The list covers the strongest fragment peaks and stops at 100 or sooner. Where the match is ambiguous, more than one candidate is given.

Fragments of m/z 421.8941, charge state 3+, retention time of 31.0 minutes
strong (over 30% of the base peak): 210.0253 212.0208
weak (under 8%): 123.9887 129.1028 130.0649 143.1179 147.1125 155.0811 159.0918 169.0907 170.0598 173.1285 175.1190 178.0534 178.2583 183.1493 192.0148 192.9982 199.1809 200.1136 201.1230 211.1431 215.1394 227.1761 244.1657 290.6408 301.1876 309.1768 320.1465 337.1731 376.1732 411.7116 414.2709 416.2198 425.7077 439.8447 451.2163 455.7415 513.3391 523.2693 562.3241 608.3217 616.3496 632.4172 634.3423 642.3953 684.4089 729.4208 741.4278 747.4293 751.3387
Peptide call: (+43.01)-RHWGGNVLGPK (prob. 90%)
Molecular formula: C56H86N20O14
Precursor error: -2.2 ppm
Intensity explained: 23%
Source protein: Large ribosomal subunit protein eL8 (Rpl7a, P12970)
Protein's organism: Mus musculus
Residues whose order the peaks leave open: G5-N6
Labelled peaks: {"129.1028": "y1-18", "147.1125": "y1", "159.0918": "immonium W", "169.0907": "b2^2+", "200.1136": "b1", "244.1657": "y2", "290.6408": "b4^2+", "301.1876": "y3", "309.1768": "a2", "320.1465": "b2-17", "337.1731": "b2", "376.1732": "b6^2+", "414.2709": "y4", "416.2198": "p-17^3+", "425.7077": "b7^2+", "455.7415": "y9-17^2+", "513.3391": "y5", "684.4089": "y7", "741.4278": "y8", "751.3387": "b6"}

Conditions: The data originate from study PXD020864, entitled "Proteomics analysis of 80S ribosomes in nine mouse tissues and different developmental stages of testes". The specimen is from Mus musculus. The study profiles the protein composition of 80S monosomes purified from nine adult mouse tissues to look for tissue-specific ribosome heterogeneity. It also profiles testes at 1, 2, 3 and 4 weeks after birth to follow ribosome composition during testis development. Conditions of this sample: material: testis; time: 4 weeks postnatal; extract: 80S ribosome (monosome) proteins. Digestion of the proteins employed trypsin. The fragmentation method was HCD, and the measurements were made on Orbitrap Fusion Lumos.